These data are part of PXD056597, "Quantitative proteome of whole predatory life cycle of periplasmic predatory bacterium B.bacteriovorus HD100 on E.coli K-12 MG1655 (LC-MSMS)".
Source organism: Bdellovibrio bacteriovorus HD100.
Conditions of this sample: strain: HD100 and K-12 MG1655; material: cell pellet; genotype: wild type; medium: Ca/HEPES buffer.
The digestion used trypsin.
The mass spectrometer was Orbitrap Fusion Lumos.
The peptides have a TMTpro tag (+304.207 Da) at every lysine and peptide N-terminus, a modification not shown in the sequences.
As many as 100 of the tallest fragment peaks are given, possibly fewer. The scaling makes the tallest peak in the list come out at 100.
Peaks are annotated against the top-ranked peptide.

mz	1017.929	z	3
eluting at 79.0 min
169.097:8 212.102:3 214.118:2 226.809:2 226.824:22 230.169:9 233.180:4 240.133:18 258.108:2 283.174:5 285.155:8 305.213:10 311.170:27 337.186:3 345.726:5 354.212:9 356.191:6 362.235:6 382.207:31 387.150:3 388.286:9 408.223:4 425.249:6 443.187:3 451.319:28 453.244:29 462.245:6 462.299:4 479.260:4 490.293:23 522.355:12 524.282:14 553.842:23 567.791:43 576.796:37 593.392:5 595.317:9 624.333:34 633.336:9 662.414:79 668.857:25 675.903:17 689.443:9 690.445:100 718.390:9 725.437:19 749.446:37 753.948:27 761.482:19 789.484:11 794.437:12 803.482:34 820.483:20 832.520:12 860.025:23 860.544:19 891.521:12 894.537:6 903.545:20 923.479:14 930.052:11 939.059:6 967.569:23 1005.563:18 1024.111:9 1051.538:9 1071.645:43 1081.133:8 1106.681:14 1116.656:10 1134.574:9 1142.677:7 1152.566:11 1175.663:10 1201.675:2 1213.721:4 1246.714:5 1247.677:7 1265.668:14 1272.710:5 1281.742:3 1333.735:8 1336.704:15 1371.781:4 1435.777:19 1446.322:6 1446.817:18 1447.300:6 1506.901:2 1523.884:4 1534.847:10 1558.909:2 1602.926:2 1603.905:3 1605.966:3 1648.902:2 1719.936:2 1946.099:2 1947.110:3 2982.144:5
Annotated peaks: internal GIN (285.155), intact tag (305.213), internal AGIN (356.191), b1 (362.235), y1 (451.319), a2 (462.299), b2 (490.293), b5^2 (553.842), y3 (662.414), b7^2 (675.903), b8^2 (725.437), y4 (749.446), b9^2 (753.948), b10^2 (803.482), y5 (820.483), b11^2 (860.025), y6 (891.521), b12-18^2 (894.537), b12^2 (903.545), b13-18^2 (930.052), b13^2 (939.059), b14^2 (967.569), y7 (1005.563), b15^2 (1024.111), b16^2 (1081.133), b5 (1106.681), b17^2 (1116.656), y9 (1175.663), y10 (1246.714), y20^2 (1281.742), y11 (1333.735), y12 (1446.817), b9 (1506.901), b10 (1605.966), y17 (1946.099), y17 M+1 (1947.110)
Possible sequences:
* GQPSKPFVGVLSAGINAASPNK, 0.99
Chemical formula: C119[13C]21H230N30[15N]6O38
Matched intensity: 41%
Backbone bonds with an ion: 17 of 21
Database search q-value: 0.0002
Order not fixed by the main ion series: P3-K5, P6-F7, P20-N21
Probable second peptide in the scan: M[Oxidation]ITGAEQTIAVVNAQEEEVAAAPAAAAAPAAAAPAAK (4+, m/z 1018.30): y2 (522.355), y3 (593.392), y4 (690.445), y5 (761.482), b5 (794.437), y6 (832.520), b6 (923.479), b7 (1051.538), y9 (1071.645), y10 (1142.677), y11 (1213.721), b9 (1265.668), b10 (1336.704), b11 (1435.777), y15 (1523.884), b12 (1534.847)